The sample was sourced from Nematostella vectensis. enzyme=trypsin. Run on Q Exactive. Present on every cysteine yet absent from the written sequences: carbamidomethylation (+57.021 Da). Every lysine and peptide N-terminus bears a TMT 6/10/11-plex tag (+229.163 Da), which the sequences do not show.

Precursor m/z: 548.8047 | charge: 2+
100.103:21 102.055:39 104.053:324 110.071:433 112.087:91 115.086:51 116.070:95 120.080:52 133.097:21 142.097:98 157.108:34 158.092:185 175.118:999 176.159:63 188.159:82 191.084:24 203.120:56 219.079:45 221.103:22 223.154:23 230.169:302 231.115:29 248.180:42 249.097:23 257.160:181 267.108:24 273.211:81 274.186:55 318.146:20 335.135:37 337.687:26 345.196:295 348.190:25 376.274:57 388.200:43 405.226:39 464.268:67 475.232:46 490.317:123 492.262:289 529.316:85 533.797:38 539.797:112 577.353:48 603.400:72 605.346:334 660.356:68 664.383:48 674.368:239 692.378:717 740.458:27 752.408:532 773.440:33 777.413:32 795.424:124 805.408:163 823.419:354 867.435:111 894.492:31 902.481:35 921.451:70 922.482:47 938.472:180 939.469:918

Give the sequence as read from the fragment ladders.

For precursor m/z 548.8047 and charge 2+: neutral mass 1095.595 Da.

y series | from C-terminus | start H2O + H+ (19.018):
y1 175.118: +156.100 = R
y2 274.186: +99.068 = V
y3 405.226: +131.040 = M
y(n) 752.408: +347.182 = residues left unassigned
Step from the final y ion to the whole peptide (MH+): 344.19 = D with the terminal +229.16

We read the b series from the N-terminus, starting from a proton (1.007):
b1 345.196: +344.189 = D with the terminal +229.16
b2 492.262: +147.066 = F
b3 605.346: +113.084 = L/I
b4 692.378: +87.032 = S
b5 823.419: +131.041 = M
b6 922.482: +99.063 = V
Remaining mass between the last b ion and MH+ - H2O: 156.11 = R

The peptide DFLSMVR is the match, with a theoretical mass of 1095.595 Da. These steps cannot tell L from I.

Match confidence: confident, 99%
Peak annotations: 175.118 [y1 +R], 274.186 [y2 +V], 405.226 [y3 +M], 752.408 [y6 +FLS], 345.196 [b1 +D], 492.262 [b2 +F], 605.346 [b3 +L], 692.378 [b4 +S], 823.419 [b5 +M], 922.482 [b6 +V], 157.108 [y1-H2O], 158.092 [y1-NH3], 257.160 [y2-NH3], 388.200 [y3-NH3], 475.232 [y4-NH3], 674.368 [b4-H2O], 805.408 [b5-H2O], 464.268 [a2], 577.353 [a3], 664.383 [a4], 795.424 [a5], 894.492 [a6], 539.797 [parent-H2O 2+], 191.084 [int. SM-CO], 203.120 [int. MV-CO], 219.079 [int. SM], 231.115 [int. MV], 318.146 [int. SMV], 348.190 [int. FLS], 104.053 [imm. M], 112.087 [imm. R-NH3], 120.080 [imm. F], 230.169 [whole tag]